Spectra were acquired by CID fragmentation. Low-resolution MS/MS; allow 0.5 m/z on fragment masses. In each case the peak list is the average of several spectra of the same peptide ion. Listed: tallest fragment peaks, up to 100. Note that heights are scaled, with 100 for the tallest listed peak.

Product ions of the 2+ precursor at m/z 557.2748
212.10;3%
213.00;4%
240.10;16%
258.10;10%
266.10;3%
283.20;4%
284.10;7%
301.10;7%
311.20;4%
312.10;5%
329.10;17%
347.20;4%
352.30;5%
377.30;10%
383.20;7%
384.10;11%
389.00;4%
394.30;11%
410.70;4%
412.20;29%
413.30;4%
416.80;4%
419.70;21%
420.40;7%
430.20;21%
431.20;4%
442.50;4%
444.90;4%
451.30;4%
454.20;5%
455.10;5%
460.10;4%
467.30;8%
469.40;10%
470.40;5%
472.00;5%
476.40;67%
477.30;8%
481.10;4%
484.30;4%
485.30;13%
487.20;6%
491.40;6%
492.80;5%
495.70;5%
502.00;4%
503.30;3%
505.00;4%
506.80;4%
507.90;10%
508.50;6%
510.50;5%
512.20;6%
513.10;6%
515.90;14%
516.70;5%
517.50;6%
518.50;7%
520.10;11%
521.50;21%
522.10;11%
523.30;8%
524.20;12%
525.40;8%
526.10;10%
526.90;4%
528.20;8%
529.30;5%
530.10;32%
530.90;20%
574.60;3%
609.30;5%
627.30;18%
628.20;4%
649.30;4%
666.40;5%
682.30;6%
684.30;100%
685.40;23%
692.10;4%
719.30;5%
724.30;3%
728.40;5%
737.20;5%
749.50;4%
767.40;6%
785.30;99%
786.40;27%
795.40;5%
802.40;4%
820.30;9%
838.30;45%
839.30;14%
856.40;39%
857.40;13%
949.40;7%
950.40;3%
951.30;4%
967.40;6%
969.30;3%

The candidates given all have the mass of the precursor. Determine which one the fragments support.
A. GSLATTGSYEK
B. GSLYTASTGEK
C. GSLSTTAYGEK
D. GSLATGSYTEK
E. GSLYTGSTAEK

D; GSLATGSYTEK. Count the b and y ions that match: 12 for A, 9 for B, 7 for C, 15 for D and 10 for E.

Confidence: 0.99
Explained peaks: 684.30 is y6+, 785.30 is y7+, 476.40 is y9-H2O++, 838.30 is b9+, 856.40 is y8+, 412.20 is b5-H2O+, 786.40 is y7+ 13C, 685.40 is y6+ 13C, 430.20 is b5+, 627.30 is y5+, 329.10 is b4+, 240.10 is b3-H2O+, 839.30 is b9+ 13C, 485.30 is y9++, 857.40 is y8+ 13C, 377.30 is y3+, 258.10 is b3+, 820.30 is b9-H2O+, 949.40 is b10-H2O+, 767.40 is y7-H2O+, 487.20 is b6+, 967.40 is b10+, 609.30 is y5-H2O+, 719.30 is b8-H2O+, 311.20 is b4-H2O+, 413.30 is b5-H2O+ 13C, 431.20 is b5+ 13C, 628.20 is y5+ 13C, 950.40 is b10-H2O+ 13C